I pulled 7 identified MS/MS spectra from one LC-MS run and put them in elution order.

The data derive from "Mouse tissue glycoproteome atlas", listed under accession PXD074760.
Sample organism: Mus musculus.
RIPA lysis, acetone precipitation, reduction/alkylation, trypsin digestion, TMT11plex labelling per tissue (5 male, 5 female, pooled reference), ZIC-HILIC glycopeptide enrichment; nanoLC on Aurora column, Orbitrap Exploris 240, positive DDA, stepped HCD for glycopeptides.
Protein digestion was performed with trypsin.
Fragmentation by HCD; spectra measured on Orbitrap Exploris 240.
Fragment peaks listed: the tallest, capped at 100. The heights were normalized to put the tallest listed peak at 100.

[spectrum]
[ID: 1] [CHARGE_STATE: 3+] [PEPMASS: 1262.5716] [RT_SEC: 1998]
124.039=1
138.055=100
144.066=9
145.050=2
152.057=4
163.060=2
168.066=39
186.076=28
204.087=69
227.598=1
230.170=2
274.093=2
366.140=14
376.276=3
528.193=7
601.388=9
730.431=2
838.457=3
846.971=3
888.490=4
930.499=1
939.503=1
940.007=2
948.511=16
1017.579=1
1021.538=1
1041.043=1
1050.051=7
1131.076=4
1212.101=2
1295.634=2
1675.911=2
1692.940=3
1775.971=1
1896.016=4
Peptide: [TMT6plex]-FANNTSVEPQK[TMT6plex] and an N-glycan of composition HexNAc4Hex7Fuc1 (+2092.745 Da), position not fixed by the fragments
Estimated confidence: 90%
Fragment matches: 138.06 is oxonium HexNAc fragment; 144.07 is oxonium HexNAc fragment; 168.07 is oxonium HexNAc-2H2O; 186.08 is oxonium HexNAc-H2O; 204.09 is oxonium HexNAc; 230.17 is cleaved tag; 366.14 is oxonium HexHexNAc; 376.28 is y1; 528.19 is oxonium Hex2HexNAc; 601.39 is y3; 730.43 is y4; 846.97 is Y0^2; 948.51 is Y1^2; 1017.58 is y7; 1021.54 is Y1+Fuc^2; 1050.05 is Y2^2; 1131.08 is Y3^2; 1212.10 is Y4^2; 1692.94 is Y0; 1896.02 is Y1

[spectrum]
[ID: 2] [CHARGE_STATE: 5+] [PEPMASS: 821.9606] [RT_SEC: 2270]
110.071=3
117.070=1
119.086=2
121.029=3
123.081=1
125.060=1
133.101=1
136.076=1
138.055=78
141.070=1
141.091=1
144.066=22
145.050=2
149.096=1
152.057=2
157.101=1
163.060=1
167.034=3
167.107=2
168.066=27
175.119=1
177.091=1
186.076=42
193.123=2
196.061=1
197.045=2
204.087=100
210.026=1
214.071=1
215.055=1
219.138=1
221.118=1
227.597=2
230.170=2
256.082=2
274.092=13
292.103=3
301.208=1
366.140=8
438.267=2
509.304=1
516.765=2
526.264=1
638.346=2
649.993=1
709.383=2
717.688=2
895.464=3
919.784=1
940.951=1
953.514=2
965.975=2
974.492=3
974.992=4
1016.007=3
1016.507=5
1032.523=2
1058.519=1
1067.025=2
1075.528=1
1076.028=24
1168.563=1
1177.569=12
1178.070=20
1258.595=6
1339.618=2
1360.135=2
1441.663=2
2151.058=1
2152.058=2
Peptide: [TMT6plex]-AHAEAWHLYN[Glycan:HexNAc6Hex4NeuAc1]STYR
Estimated confidence: 90%
Precursor mass error: +6.0 ppm | Share of listed intensity explained: 86% | Taxon: Mus musculus
Fragment matches: 110.07 is Imm-H; 136.08 is Imm-Y; 138.06 is oxonium HexNAc fragment; 144.07 is oxonium HexNAc fragment; 168.07 is oxonium HexNAc-2H2O; 175.12 is y1; 186.08 is oxonium HexNAc-H2O; 204.09 is oxonium HexNAc; 230.17 is cleaved tag; 274.09 is oxonium NeuAc-H2O; 292.10 is oxonium NeuAc; 301.21 is b1; 366.14 is oxonium HexHexNAc; 438.27 is b2; 509.30 is b3; 516.77 is b7^2; 526.26 is y4; 638.35 is b4; 649.99 is Y0^3; 709.38 is b5; 717.69 is Y1^3; 895.46 is b6; 974.49 is Y0^2; 974.99 is Y0^2+i; 1032.52 is b7; 1076.03 is Y1^2; 1177.57 is Y2^2; 1178.07 is Y2^2+i; 1258.60 is Y3^2; 1339.62 is Y4^2; 2151.06 is Y1; 2152.06 is Y1+i

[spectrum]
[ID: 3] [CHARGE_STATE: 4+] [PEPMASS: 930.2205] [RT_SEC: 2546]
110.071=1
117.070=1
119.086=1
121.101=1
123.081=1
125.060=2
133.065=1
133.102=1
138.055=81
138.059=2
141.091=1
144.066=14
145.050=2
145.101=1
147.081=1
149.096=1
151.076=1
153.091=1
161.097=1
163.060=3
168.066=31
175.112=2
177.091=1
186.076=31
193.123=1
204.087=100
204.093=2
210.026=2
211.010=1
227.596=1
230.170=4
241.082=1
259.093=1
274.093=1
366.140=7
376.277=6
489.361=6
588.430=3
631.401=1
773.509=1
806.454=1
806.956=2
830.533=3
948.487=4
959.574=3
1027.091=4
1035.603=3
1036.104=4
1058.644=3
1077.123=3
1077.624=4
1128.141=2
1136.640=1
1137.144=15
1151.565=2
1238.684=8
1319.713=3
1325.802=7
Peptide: [TMT6plex]-ANTTQPGIVEGGQVLK[TMT6plex], glycosylated (about 1648 Da of glycan, composition uncertain)
Estimated confidence: 90%
Fragment matches: 138.06 is oxonium HexNAc fragment; 144.07 is oxonium HexNAc fragment; 168.07 is oxonium HexNAc-2H2O; 186.08 is oxonium HexNAc-H2O; 204.09 is oxonium HexNAc; 230.17 is cleaved tag; 366.14 is oxonium HexHexNAc; 376.28 is y1; 489.36 is y2; 588.43 is y3; 773.51 is y5; 830.53 is y6; 959.57 is y7; 1035.60 is Y0^2; 1036.10 is Y0^2+i; 1058.64 is y8; 1137.14 is Y1^2; 1238.68 is Y2^2; 1319.71 is Y3^2; 1325.80 is y11

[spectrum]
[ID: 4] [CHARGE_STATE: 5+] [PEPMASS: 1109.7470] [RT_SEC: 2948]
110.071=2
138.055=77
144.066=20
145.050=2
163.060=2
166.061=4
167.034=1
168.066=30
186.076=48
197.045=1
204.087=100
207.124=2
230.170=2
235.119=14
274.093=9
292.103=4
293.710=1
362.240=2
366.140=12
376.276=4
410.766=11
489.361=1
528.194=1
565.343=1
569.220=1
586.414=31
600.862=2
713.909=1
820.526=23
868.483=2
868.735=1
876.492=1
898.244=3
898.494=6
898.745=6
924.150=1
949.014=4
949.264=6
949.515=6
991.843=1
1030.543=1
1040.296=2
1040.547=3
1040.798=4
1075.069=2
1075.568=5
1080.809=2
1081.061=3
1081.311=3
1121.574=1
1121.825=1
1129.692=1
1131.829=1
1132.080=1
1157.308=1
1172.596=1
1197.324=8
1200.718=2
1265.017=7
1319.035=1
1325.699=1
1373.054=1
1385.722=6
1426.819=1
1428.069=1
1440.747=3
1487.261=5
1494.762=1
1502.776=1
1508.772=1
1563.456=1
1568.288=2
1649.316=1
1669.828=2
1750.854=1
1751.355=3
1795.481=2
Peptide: [TMT6plex]-ENIWK[TMT6plex]APEPVEIRENSTDPHPIK[TMT6plex] carrying about 2158 Da of N-glycan of unsettled composition
Estimated confidence: 90%
Fragment matches: 110.07 is Imm-H; 138.06 is oxonium HexNAc fragment; 144.07 is oxonium HexNAc fragment; 168.07 is oxonium HexNAc-2H2O; 186.08 is oxonium HexNAc-H2O; 204.09 is oxonium HexNAc; 207.12 is internal PH-CO; 230.17 is cleaved tag; 235.12 is internal PH; 274.09 is oxonium NeuAc-H2O; 292.10 is oxonium NeuAc; 293.71 is y3^2; 362.24 is y4^2; 366.14 is oxonium HexHexNAc; 376.28 is y1; 410.77 is y5^2; 489.36 is y2; 528.19 is oxonium Hex2HexNAc; 565.34 is b5^2; 586.41 is y3; 600.86 is b6^2; 713.91 is b8^2; 820.53 is y5; 876.49 is b11^2; 898.24 is Y1^4; 898.49 is Y1^4+i; 898.75 is Y1^4+2i; 949.01 is Y2^4; 949.26 is Y2^4+i; 949.52 is Y2^4+2i; 1197.32 is Y1^3; 1200.72 is b6; 1265.02 is Y2^3; 1319.04 is Y3^3; 1373.05 is Y4^3; 1426.82 is b8; 1440.75 is b21-H2O^2; 1795.48 is Y1^2

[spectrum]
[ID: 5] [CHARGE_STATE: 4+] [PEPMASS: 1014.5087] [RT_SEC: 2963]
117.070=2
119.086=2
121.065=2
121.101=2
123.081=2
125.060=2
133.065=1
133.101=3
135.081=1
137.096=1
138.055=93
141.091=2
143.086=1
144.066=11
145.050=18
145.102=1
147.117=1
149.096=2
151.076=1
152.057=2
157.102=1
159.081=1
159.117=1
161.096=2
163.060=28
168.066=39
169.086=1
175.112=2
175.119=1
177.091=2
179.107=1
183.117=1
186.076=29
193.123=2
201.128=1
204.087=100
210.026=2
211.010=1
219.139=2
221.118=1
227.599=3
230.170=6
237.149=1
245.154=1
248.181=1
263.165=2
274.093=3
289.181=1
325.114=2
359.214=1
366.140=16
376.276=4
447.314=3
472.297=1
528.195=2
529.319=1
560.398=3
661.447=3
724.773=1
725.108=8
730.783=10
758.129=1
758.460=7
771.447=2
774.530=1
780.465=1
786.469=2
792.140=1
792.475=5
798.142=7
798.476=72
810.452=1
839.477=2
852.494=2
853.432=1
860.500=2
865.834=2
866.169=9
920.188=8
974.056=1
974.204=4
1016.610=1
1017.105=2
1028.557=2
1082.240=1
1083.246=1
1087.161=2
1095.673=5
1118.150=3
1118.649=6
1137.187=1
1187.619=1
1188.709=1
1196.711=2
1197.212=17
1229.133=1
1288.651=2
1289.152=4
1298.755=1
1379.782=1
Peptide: [TMT6plex]-ELGLESSK[TMT6plex]NLTLAK[TMT6plex] plus an N-glycan near 1865 Da; its composition is open
Estimated confidence: 90%
Fragment matches: 138.06 is oxonium HexNAc fragment; 144.07 is oxonium HexNAc fragment; 168.07 is oxonium HexNAc-2H2O; 186.08 is oxonium HexNAc-H2O; 204.09 is oxonium HexNAc; 230.17 is cleaved tag; 359.21 is b1; 366.14 is oxonium HexHexNAc; 376.28 is y1; 447.31 is y2; 472.30 is b2; 528.20 is oxonium Hex2HexNAc; 529.32 is b3; 560.40 is y3; 661.45 is y4; 730.78 is Y0^3; 771.45 is b5; 774.53 is y5; 798.48 is Y1^3; 866.17 is Y2^3; 920.19 is Y3^3; 974.20 is Y4^3; 1095.67 is Y0^2; 1197.21 is Y1^2; 1298.76 is Y2^2; 1379.78 is Y3^2

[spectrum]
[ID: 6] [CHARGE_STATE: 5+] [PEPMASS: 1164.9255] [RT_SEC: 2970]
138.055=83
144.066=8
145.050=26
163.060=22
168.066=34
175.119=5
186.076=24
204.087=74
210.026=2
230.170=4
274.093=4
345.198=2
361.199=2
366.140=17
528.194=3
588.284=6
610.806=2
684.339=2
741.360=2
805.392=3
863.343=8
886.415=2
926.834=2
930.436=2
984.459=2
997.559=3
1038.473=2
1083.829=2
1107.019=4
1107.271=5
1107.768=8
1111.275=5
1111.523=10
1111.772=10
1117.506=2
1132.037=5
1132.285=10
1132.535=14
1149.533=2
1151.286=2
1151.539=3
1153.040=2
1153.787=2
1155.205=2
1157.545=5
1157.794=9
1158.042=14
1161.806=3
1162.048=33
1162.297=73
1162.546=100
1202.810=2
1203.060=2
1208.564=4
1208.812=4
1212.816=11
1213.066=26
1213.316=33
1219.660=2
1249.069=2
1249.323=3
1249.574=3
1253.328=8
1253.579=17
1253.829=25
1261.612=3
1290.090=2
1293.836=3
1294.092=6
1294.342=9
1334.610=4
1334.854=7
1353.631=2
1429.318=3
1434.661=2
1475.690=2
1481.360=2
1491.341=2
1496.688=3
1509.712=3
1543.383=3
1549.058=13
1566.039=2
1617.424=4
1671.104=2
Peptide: [TMT6plex]-DQDC[Carbamidomethyl]DK[TMT6plex]FNQC[Carbamidomethyl]GTC[Carbamidomethyl]TEFK[TMT6plex]EC[Carbamidomethyl]HTIQNYTLWR carrying about 1379 Da of N-glycan of unsettled composition
Estimated confidence: 90%
Fragment matches: 138.06 is oxonium HexNAc fragment; 144.07 is oxonium HexNAc fragment; 168.07 is oxonium HexNAc-2H2O; 175.12 is y1; 186.08 is oxonium HexNAc-H2O; 204.09 is oxonium HexNAc; 230.17 is cleaved tag; 345.20 is b1; 361.20 is y2; 366.14 is oxonium HexHexNAc; 528.19 is oxonium Hex2HexNAc; 588.28 is b3; 610.81 is b6^2; 684.34 is b7^2; 741.36 is b8^2; 805.39 is b9^2; 863.34 is b5; 984.46 is b18^3; 1111.28 is Y0^4; 1111.52 is Y0^4+i; 1111.77 is Y0^4+2i; 1162.05 is Y1^4; 1162.30 is Y1^4+i; 1162.55 is Y1^4+2i; 1212.82 is Y2^4; 1213.07 is Y2^4+i; 1213.32 is Y2^4+2i; 1253.33 is Y3^4; 1253.58 is Y3^4+i; 1253.83 is Y3^4+2i; 1293.84 is Y4^4; 1294.09 is Y4^4+i; 1294.34 is Y4^4+2i; 1481.36 is Y0^3; 1549.06 is Y1^3

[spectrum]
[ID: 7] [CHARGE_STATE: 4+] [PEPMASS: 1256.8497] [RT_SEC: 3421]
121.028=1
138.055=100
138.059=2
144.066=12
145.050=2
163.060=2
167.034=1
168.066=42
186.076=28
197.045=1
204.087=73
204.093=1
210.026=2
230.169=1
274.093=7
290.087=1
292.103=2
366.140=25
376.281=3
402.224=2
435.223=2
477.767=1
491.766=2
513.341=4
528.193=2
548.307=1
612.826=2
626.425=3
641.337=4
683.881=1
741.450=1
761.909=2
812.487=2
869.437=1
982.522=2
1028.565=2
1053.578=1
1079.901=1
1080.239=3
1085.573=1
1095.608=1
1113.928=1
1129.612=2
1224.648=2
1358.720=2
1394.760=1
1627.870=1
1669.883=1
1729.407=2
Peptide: [TMT6plex]-GDTHTQILEGLQFNLTQTSEADIHK[TMT6plex] with an N-glycan of about 1769 Da, composition not settled, taking the precursor as the M+1 isotope peak
Estimated confidence: 90%
Fragment matches: 138.06 is oxonium HexNAc fragment; 144.07 is oxonium HexNAc fragment; 168.07 is oxonium HexNAc-2H2O; 186.08 is oxonium HexNAc-H2O; 204.09 is oxonium HexNAc; 366.14 is oxonium HexHexNAc; 376.28 is y1; 402.22 is b2; 435.22 is b6^2; 491.77 is b7^2; 513.34 is y2; 528.19 is oxonium Hex2HexNAc; 548.31 is b8^2; 612.83 is b9^2; 626.43 is y3; 641.34 is b10^2; 741.45 is y4; 761.91 is b12^2; 812.49 is y5; 869.44 is b6; 982.52 is b7; 1028.57 is y7; 1085.57 is Y0^3; 1095.61 is b8; 1129.61 is y8; 1224.65 is b9; 1358.72 is y10; 1394.76 is b11; 1627.87 is Y0^2; 1669.88 is b13; 1729.41 is Y1^2